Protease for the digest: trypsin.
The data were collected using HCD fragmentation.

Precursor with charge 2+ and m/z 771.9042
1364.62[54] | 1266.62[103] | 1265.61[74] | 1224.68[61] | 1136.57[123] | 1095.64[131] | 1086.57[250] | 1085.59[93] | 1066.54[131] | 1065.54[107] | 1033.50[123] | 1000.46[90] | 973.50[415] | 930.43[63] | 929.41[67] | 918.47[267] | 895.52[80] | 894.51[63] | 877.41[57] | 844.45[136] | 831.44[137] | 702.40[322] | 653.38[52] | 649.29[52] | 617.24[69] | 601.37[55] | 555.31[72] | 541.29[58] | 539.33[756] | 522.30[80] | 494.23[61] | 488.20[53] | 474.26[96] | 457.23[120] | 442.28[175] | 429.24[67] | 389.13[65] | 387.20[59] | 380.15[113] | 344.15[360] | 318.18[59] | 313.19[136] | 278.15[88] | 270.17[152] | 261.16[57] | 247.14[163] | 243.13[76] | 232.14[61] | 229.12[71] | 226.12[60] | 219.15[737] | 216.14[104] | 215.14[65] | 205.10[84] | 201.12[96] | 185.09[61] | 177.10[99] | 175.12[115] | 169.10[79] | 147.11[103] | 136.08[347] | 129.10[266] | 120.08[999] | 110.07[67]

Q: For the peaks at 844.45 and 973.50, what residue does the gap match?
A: Difference 129.05, in line with glutamate (E) (residue mass 129.04).

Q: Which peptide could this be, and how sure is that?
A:
  IDDLIENEAEIIR - very strong

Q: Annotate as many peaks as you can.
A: {"y8": 973.50, "b3": 344.15, "y9": 1086.57, "y7": 844.45, "b4": 457.23, "y1": 175.12, "a2": 201.12, "b2": 229.12, "a4": 429.24, "y5": 601.37}

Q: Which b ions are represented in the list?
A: b2, b3 and b4.